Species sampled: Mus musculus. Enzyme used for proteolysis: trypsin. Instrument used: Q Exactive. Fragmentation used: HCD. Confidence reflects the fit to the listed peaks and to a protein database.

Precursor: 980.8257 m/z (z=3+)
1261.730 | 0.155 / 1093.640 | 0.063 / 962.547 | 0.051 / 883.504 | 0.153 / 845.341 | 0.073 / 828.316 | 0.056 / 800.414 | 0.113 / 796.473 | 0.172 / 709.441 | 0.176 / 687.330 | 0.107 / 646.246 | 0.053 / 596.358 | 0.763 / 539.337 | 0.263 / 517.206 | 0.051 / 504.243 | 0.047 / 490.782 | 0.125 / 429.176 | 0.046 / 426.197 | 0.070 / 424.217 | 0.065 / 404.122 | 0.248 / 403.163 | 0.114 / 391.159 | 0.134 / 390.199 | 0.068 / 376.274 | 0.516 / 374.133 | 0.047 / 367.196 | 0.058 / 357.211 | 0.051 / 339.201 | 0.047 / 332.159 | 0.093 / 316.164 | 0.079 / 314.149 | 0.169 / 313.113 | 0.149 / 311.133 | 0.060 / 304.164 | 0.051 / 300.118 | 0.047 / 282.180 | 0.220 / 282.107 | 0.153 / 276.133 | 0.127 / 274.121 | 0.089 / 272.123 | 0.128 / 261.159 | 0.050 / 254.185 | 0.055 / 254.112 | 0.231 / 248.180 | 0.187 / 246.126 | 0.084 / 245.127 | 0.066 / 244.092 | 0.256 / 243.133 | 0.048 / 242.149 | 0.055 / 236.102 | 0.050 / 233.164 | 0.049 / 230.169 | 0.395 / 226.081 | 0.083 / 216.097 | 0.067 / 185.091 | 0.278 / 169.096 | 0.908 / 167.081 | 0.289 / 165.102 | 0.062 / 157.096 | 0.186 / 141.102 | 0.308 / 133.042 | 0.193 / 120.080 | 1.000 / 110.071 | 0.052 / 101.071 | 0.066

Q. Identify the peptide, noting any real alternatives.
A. NEC[Carbamidomethyl]LEAGALFQDPSFPALPSSLGYK[TMT6plex], probability 0.99

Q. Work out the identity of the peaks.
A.
* 101.071 = imm(Q)
* 120.080 = imm(F)
* 133.042 = imm(C(cam))
* 141.102 = int PA-CO
* 157.096 = int PS-CO
* 167.081 = int PS-H2O
* 169.096 = int PA
* 185.091 = int PS
* 216.097 = a2
* 226.081 = b2-H2O
* 230.169 = intact tag
* 233.164 = int LF-CO
* 242.149 = int GAL
* 243.133 = int LE
* 244.092 = b2
* 245.127 = int FP
* 246.126 = int C[Carbamidomethyl]L-CO
* 254.112 = int PSS-H2O
* 261.159 = int LF
* 272.123 = int PSS
* 274.121 = int C[Carbamidomethyl]L
* 276.133 = int FQ
* 282.107 = int DPS-H2O
* 282.180 = int PAL
* 300.118 = int DPS
* 314.149 = int PSF-H2O
* 316.164 = int FPA
* 332.159 = int PSF
* 376.274 = y1
* 391.159 = int FQD
* 403.163 = int EC[Carbamidomethyl]L
* 404.122 = b3
* 490.782 = y7^2
* 504.243 = int LFQD
* 517.206 = b4
* 539.337 = y2
* 596.358 = y3
* 646.246 = b5
* 709.441 = y4
* 796.473 = y5
* 828.316 = b8-NH3
* 845.341 = b8
* 883.504 = y6
* 962.547 = y7-H2O
* 1093.640 = y8
* 1261.730 = y10

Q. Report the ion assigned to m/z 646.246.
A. Ion: b5. m/z: 646.246. Corresponds to the first 5 residues (NECLE), charge 1+.

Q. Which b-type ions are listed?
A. b2, b3, b4, b5 and b8.

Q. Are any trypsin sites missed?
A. It has none.

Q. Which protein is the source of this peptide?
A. Calpain-2 catalytic subunit (Capn2, O08529), residues 37 to 61.